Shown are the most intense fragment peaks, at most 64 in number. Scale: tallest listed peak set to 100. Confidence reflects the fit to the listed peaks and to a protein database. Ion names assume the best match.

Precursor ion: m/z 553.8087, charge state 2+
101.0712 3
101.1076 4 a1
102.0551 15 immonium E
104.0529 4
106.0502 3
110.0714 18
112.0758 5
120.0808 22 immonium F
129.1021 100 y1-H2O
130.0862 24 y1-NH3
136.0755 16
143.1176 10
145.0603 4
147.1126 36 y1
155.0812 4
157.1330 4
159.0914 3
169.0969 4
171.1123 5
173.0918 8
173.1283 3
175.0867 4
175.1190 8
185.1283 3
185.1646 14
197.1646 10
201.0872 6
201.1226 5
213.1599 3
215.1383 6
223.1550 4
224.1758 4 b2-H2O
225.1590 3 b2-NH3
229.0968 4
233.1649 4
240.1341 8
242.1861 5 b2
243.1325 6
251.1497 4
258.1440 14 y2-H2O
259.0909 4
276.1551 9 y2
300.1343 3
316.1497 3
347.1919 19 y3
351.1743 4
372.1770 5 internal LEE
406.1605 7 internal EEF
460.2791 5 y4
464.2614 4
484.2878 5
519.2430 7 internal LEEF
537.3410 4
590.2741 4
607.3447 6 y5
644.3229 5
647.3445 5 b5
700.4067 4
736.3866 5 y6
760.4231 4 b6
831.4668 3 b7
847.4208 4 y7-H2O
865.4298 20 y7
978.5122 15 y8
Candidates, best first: {"KLEEFIAEK": 0.99}
PTMs: none | Molecular formula: C51H83N11O16 | Bond coverage: 8 of 8

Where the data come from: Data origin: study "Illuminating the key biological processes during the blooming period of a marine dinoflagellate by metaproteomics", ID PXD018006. Origin (species): Prorocentrum donghaiense. Digestion: trypsin. Acquisition: HCD on Q Exactive HF.